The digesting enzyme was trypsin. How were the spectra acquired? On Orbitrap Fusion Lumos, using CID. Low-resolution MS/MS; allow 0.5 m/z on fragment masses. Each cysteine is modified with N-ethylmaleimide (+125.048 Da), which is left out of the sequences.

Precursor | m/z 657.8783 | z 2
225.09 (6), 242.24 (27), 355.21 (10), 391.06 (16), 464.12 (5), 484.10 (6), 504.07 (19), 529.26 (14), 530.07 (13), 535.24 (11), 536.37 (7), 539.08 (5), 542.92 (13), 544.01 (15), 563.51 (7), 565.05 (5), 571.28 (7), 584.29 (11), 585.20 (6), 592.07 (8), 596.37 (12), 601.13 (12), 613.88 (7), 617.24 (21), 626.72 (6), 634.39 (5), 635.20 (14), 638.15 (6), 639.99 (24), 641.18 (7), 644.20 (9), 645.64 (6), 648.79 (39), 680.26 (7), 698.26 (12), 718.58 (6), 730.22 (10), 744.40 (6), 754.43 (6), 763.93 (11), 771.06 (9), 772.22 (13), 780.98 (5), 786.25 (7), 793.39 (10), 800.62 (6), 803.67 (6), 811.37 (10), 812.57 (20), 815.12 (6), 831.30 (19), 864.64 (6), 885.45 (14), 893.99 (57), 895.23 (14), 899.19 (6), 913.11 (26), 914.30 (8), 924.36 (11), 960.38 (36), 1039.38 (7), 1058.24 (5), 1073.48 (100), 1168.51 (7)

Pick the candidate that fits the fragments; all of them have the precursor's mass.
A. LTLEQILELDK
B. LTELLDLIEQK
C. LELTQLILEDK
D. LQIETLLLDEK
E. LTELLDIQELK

Answer: D (LQIETLLLDEK). A count of matched b and y ions gives 8 for A, 2 for B, 11 for C, 17 for D and 2 for E.

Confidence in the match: 99%
Peaks accounted for: 1073.48 -> y9+; 648.79 -> precursor-H2O++; 960.38 -> y8+; 617.24 -> y5+; 831.30 -> y7+; 504.07 -> y4+; 391.06 -> y3+; 601.13 -> y10++; 698.26 -> b6+; 924.36 -> b8+; 730.22 -> y6+; 355.21 -> b3+; 793.39 -> b7-H2O+; 811.37 -> b7+; 680.26 -> b6-H2O+; 1168.51 -> b10+; 1039.38 -> b9+; 585.20 -> b5+; 484.10 -> b4+; 225.09 -> b2-NH3+